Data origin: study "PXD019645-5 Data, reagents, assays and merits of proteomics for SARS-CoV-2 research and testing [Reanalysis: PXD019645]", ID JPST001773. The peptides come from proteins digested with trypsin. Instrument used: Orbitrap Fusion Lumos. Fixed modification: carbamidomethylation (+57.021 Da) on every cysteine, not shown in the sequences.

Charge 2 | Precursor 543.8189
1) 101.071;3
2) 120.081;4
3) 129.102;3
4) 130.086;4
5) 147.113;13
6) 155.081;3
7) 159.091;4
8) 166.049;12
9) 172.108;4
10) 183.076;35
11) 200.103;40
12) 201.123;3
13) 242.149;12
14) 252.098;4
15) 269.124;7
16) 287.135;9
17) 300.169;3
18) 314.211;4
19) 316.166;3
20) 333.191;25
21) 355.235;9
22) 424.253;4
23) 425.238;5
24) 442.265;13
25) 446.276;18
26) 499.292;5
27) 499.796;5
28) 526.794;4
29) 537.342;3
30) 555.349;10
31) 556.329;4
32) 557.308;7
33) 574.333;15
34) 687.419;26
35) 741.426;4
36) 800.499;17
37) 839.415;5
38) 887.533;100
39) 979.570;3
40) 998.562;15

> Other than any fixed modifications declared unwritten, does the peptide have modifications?
No.

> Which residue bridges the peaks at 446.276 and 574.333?
Taking the difference yields 128.057, in agreement with glutamine (Q), residue mass 128.059.

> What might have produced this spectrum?
AQSLLQLWK (secure)

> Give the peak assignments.
101.071 [Imm-Q], 129.102 [y1-H2O], 130.086 [y1-NH3], 147.113 [y1], 159.091 [Imm-W], 172.108 [a2], 183.076 [b2-NH3], 200.103 [b2], 201.123 [internal-SL], 242.149 [internal-LQ], 269.124 [b3-H2O], 287.135 [b3], 300.169 [internal-LW], 316.166 [y2-NH3], 333.191 [y2], 355.235 [internal-LLQ], 442.265 [internal-QSLL], 446.276 [y3], 499.292 [y8-H2O 2+], 499.796 [y8-H2O 2+ 13C], 557.308 [y4-NH3], 574.333 [y4], 687.419 [y5], 800.499 [y6], 887.533 [y7], 998.562 [y8-NH3]

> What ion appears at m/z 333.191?
The identity of the m/z 333.191 peak is y2: the last 2 residues (WK), charge 1+.

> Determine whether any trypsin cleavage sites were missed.
None were missed.

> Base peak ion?
Ion: y7. m/z: 887.533. Corresponds to the last 7 residues (SLLQLWK), charge 1+.

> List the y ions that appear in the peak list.
y1, y2, y3, y4, y5, y6 and y7.